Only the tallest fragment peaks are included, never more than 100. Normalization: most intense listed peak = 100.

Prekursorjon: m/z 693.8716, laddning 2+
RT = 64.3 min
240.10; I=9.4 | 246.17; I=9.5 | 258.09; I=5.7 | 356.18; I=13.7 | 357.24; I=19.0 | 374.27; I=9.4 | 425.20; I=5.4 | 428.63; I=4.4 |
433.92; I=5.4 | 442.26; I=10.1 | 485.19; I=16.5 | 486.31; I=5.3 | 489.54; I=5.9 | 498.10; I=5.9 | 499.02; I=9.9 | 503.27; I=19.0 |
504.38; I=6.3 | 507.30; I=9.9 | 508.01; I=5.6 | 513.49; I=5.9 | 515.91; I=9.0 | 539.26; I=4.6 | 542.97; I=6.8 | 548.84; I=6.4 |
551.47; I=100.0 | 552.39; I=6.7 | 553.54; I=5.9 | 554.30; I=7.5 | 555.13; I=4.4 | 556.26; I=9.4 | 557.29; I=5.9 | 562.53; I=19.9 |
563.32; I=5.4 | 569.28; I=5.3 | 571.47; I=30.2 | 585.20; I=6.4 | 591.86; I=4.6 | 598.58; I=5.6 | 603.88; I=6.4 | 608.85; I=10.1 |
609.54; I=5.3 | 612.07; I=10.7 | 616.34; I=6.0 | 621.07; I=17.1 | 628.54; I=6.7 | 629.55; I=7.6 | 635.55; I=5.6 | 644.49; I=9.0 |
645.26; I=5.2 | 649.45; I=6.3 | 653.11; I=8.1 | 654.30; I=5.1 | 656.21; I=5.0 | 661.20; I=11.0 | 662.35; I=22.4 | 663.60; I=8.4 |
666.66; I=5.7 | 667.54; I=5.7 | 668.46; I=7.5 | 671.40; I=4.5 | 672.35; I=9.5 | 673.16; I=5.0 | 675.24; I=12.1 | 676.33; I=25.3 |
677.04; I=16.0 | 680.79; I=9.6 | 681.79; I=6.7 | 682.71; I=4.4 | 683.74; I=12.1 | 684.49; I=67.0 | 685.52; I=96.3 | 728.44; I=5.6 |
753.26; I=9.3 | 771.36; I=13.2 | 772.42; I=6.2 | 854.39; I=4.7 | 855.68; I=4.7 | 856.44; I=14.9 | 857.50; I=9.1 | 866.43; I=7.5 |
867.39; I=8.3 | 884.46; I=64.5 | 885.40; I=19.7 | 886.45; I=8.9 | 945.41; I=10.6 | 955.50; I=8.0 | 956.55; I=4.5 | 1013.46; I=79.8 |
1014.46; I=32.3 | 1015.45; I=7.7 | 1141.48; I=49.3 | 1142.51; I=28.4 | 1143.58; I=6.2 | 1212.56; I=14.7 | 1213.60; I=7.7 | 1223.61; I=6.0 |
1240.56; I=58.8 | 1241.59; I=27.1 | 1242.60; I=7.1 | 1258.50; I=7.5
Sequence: VADRNQSIEQVK
Confidence in the match: almost certain, 99%
Molecular formula: C57H99N19O21
Monoisotopic mass: 1385.7263 Da
Share of listed intensity explained: 52%
Backbone bonds with an ion: 10 of 11
Peak annotations: 246.17 -> y2; 374.27 -> y3; 503.27 -> y4; 616.34 -> y5; 945.41 -> y8; 551.47 -> y9 2+; 608.85 -> y10 2+; 644.49 -> y11 2+; 442.26 -> b4; 556.26 -> b5; 771.36 -> b7; 884.46 -> b8; 1013.46 -> b9; 507.30 -> b9 2+; 1141.48 -> b10; 571.47 -> b10 2+; 1240.56 -> b11; 356.18 -> y3-H2O; 357.24 -> y3-NH3; 485.19 -> y4-H2O; 425.20 -> b4-NH3; 539.26 -> b5-NH3; 753.26 -> b7-H2O; 866.43 -> b8-H2O; 867.39 -> b8-NH3; 1223.61 -> b11-NH3; 258.09 -> a3; 856.44 -> a8; 504.38 -> y4 iso1; 772.42 -> b7 iso1; 885.40 -> b8 iso1; 1014.46 -> b9 iso1; 1142.51 -> b10 iso1; 1241.59 -> b11 iso1

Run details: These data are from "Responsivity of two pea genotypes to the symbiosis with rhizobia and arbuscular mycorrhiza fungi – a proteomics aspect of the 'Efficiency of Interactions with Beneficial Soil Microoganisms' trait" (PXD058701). The sample derives from Lathyrus oleraceus. Experimental condition: strain: k-3358 (low responsive); material: root; treatment: Rhizobium leguminosarum bv. viciae RCAM 1026 + arbuscular mycorrhizal fungi; time: 4 weeks growth; medium: non-sterile soil. The digesting enzyme was trypsin. Note that the data were acquired on LTQ Orbitrap with CID fragmentation. Fragments were measured at unit resolution, so match them within 0.5 m/z.